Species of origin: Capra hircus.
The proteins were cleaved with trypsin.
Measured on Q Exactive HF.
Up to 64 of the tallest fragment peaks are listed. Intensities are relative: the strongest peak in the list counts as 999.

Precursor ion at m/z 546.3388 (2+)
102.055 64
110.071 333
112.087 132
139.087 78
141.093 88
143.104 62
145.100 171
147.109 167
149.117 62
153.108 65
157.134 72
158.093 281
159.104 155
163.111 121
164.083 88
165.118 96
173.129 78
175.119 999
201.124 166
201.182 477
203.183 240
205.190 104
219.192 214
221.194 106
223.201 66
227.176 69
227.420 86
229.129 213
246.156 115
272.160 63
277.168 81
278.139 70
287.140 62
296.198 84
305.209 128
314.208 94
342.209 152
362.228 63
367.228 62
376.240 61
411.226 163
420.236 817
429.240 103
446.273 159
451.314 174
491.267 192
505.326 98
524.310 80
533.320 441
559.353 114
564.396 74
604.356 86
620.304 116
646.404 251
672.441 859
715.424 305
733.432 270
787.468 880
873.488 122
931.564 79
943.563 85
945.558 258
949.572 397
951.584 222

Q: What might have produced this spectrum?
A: [+304.2054]-DLLSLAR
Estimated probability: 99%

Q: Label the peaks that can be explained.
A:
- R-NH3 immonium, 112.087
- y1-NH3, 158.093
- internal LS-CO, 173.129
- y1, 175.119
- internal LS, 201.124
- internal LL, 227.176
- y2-NH3, 229.129
- y2, 246.156
- internal SLA, 272.160
- intact tag, 305.209
- internal LLS, 314.208
- y3-NH3, 342.209
- b1, 420.236
- y4-NH3, 429.240
- y4, 446.273
- a2, 505.326
- b2, 533.320
- y5, 559.353
- b3, 646.404
- y6, 672.441
- b4-H2O, 715.424
- b4, 733.432